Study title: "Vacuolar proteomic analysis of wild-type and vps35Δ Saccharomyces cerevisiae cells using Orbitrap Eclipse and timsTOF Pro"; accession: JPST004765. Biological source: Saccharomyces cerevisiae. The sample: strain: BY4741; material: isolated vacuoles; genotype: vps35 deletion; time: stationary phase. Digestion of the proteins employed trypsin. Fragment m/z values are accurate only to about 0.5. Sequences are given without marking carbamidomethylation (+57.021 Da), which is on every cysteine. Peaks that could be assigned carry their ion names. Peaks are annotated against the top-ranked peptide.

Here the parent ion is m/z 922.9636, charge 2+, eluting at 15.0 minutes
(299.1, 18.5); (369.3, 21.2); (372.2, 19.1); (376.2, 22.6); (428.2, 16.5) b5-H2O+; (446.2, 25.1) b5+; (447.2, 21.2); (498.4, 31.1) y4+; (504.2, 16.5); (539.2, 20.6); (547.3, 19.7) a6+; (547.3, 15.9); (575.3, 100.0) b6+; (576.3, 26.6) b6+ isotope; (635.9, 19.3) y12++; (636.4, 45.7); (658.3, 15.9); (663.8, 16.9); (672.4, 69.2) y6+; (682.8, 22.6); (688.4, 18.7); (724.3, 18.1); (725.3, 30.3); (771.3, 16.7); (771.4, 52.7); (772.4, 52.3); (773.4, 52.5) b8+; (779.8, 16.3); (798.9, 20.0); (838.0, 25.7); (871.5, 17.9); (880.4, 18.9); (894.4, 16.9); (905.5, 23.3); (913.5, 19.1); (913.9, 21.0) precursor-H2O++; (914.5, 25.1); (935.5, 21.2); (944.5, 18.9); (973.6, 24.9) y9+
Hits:
#1 ATSADEPTVATESSPLIR [0.35]
Precursor neutral mass: 1843.913 Da